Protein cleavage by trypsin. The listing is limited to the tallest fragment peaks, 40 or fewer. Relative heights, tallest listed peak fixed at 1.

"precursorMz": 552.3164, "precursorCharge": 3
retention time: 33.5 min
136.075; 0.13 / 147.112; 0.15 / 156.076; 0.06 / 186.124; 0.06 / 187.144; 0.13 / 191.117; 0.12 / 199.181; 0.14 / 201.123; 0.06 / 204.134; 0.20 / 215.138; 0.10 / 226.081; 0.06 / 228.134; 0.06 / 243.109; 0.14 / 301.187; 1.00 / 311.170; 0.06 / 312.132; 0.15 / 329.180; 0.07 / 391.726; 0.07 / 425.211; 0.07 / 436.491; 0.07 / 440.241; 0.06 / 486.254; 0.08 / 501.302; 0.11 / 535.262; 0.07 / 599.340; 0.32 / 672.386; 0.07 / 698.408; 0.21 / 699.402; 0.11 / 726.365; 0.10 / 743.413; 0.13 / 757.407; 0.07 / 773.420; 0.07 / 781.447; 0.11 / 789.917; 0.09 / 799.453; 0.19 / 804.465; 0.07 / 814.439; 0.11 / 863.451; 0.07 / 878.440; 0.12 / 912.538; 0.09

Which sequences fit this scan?
1. KVEELVTLNQSIPGK, probability 99%

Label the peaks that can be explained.
| m/z | ion |
|---|---|
| 301.187 | y3 |
| 599.340 | b5 |
| 698.408 | b6 |
| 204.134 | y2 |
| 799.453 | b7 |
| 147.112 | y1 |
| 243.109 | int. NQ |
| 187.144 | int. TL-CO |
| 781.447 | b7-H2O |
| 501.302 | y5 |
| 215.138 | int. TL |
| 912.538 | b8 |
| 486.254 | b4 |
| 329.180 | int. TLN |
| 311.170 | int. TLN-H2O |
| 186.124 | y2-H2O |
| 228.134 | int. LN |
| 201.123 | int. VT |

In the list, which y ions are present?
y1, y2, y3 and y5.